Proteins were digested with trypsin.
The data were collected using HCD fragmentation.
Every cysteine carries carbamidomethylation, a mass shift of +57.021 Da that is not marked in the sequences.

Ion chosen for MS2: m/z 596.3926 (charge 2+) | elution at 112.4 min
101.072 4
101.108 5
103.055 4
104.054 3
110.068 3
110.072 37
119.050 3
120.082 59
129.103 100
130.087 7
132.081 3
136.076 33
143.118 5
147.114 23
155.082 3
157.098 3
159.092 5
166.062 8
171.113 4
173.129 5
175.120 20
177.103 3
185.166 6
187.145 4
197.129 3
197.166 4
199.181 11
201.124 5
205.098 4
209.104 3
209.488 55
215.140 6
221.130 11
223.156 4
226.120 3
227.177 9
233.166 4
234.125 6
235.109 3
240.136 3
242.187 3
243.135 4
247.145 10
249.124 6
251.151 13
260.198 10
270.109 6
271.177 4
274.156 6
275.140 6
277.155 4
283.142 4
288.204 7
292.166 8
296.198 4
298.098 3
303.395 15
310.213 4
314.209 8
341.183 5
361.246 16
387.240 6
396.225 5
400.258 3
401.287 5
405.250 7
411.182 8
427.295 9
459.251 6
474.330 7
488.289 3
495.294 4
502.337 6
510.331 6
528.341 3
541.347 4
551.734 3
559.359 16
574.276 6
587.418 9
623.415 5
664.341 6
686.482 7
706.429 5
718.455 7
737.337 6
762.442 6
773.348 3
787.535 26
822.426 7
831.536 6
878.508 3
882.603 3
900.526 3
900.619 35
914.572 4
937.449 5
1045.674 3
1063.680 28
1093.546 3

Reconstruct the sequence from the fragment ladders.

The neutral mass of the precursor (m/z 596.3926, 2+) is 1190.771 Da.

y ions read from the C-terminal end; the starting point is water plus a proton (19.018):
y1 147.114: +128.096 = K
y2 260.198: +113.084 = L/I
y3 361.246: +101.048 = T
y4 474.330: +113.084 = L/I
y5 587.418: +113.088 = L/I
y6 686.482: +99.064 = V
y7 787.535: +101.053 = T
y8 900.619: +113.084 = L/I
y9 1063.680: +163.061 = Y
Gap between the last y ion and the whole peptide (MH+): 128.10 = K

The b ions, taken from the N-terminus, build up from a proton (1.007):
b2 292.166: +291.159 = possibly K + Y (order not shown)
b3 405.250: +113.084 = L/I
b ion 718.455: +313.205 = a gap (residues unknown)
b ion 831.536: +113.081 = L/I
b ion 1045.674: +214.138 = possibly L/I + T (order not shown)
Remaining mass between the last b ion and MH+ - H2O: 128.09 = K

This spectrum was matched to KYLTVLITLK, which has a computed mass of 1190.764 Da. Caveat: nothing in these steps tells L from I.

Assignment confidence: 0.99
Matched peaks: a1 101.11, y1-H2O 129.10, y1-NH3 130.09, imm. Y 136.08, y1 147.11, y2-H2O 242.19, y2 260.20, b2-H2O 274.16, b2-NH3 275.14, b2 292.17, internal LTV-H2O 296.20, internal LTV 314.21, y3 361.25, b3-H2O 387.24, b3 405.25, internal LTVL 427.30, y4 474.33, b4-H2O 488.29, y5 587.42, y6 686.48, b6 718.46, y7 787.54, b7 831.54, y8-H2O 882.60, y8 900.62, b8-H2O 914.57, b9 1045.67, y9 1063.68